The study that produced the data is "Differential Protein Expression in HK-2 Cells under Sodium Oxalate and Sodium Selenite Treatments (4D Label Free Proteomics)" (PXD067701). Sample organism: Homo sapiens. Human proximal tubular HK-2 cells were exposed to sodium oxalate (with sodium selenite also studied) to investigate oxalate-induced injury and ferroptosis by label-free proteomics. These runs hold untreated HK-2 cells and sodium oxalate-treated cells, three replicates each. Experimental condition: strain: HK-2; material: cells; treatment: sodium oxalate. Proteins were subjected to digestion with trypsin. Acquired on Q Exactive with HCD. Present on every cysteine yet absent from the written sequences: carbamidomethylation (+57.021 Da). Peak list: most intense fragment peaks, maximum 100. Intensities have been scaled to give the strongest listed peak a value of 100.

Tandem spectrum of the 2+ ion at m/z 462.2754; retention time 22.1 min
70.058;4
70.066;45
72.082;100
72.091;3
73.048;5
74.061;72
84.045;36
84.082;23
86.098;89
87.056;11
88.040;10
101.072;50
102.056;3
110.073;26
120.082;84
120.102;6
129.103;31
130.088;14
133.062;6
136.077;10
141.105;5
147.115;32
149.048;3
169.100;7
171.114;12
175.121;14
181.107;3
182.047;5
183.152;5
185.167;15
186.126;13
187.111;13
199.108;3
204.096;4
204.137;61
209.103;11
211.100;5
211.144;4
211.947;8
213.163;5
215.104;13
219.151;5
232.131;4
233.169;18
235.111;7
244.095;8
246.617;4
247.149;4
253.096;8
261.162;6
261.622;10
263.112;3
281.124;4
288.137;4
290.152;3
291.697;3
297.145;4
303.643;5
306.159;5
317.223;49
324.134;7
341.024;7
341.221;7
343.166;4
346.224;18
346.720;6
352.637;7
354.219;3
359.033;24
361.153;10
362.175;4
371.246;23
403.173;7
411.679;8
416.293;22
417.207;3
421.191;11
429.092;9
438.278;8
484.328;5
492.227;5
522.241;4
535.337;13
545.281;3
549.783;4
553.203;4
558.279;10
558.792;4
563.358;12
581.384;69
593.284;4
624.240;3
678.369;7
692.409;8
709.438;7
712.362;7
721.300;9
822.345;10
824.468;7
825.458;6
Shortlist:
1. VDQPLPVR 90%
Modified residues: none | Theoretical neutral mass: 922.5236 Da | Error: +13.7 ppm | Share of listed intensity explained: 35% | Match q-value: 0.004 | Source protein: Fatty acid synthase (FASN, P49327) | Peptide ends: one end was not made by the enzyme | Stretches of unproven order: P6-V7
Interpreted peaks: 175.121 y(1), 371.246 y(3), 484.328 y(4), 581.384 y(5), 709.438 y(6), 824.468 y(7), 215.104 b(2), 343.166 b(3), 354.219 y(3)-17, 692.409 y(6)-17, 187.111 a(2), 70.066 Imm-P, 72.082 Imm-V, 84.045 Imm-Q-17, 86.098 Imm-L/I, 88.040 Imm-D, 101.072 Imm-Q